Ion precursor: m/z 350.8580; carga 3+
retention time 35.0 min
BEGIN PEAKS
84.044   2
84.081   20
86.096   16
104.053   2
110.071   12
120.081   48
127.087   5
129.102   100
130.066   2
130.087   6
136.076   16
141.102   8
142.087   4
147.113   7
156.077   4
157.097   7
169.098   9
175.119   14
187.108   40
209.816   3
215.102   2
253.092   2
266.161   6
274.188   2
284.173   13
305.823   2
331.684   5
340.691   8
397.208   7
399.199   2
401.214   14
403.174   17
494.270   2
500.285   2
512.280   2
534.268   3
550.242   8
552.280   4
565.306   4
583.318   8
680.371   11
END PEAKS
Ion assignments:
- 147.113: y1
- 284.173: y2
- 399.199: y3
- 512.280: y4
- 583.318: y5
- 680.371: y6
- 340.691: y6(2+)
- 157.097: b2
- 130.087: y1-NH3
- 266.161: y2-H2O
- 494.270: y4-H2O
- 565.306: y5-H2O
- 331.684: y6-H2O(2+)
- 129.102: a2
- 141.102: int(PA-CO)
- 169.098: int(PA)
- 187.108: int(VD-CO)
- 215.102: int(VD)
- 253.092: int(DH)
- 397.208: int(PALD)
- 534.268: int(PALDH)
- 84.081: imm K-NH3
- 86.096: imm L/I
- 110.071: imm H
Interpretation: GVDVPALDHK (0.99)
PTMs: none | Molecular formula: C46H75N13O15 | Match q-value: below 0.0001 | Source protein: H(+)-transporting two-sector ATPase (BN1205_077490, B6KAW0) | Taxon: Toxoplasma gondii | Observed mass: 1049.552 Da

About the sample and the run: Sample origin: Toxoplasma gondii RH. Sample details: strain: RH; material: tachyzoites (purified from human foreskin fibroblasts); treatment: biotin 160 µM; time: 18 h; medium: D10 medium on human foreskin fibroblasts; extract: streptavidin pull-down of biotinylated proteins, on-bead trypsin digest. Protease used: trypsin. Spectrometer: Q Exactive.